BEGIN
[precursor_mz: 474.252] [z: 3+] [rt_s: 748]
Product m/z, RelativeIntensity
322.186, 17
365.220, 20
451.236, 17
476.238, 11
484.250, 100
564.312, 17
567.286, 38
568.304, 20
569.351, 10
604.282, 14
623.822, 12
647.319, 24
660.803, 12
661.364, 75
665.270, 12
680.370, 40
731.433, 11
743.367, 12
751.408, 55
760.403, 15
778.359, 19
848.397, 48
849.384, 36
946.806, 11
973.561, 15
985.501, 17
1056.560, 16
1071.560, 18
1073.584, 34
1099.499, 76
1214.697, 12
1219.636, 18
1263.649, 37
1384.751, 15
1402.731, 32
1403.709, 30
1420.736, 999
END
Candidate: [Formyl]-YRQQRPLEFR
Chance of being right: 35%
Precursor neutral mass: 1419.734 Da
Marked peaks: 322.186 is y2, 564.312 is y4, 604.282 is b4, 623.822 is b9²⁺, 661.364 is y5, 1056.560 is y8-NH3, 1073.584 is y8, 1420.736 is precursor

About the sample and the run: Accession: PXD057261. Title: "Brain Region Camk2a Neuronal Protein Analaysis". Species of origin: Mus musculus. Camk2a+ excitatory neurons in mice were labelled in vivo with a cell-type-specific BONCAT tool (mutant PheRS expressed under Camk2a-Cre), brain regions were dissected, and labelled nascent proteins were enriched and analysed by LC-MS. These runs compare cortex from a BONCAT transgenic mouse with a wild-type background control to identify labelled neuronal proteins. Recorded for this sample: extract: BONCAT-labelled protein enrichment (DBCO beads). The digestion used trypsin. Instrument: timsTOF Pro.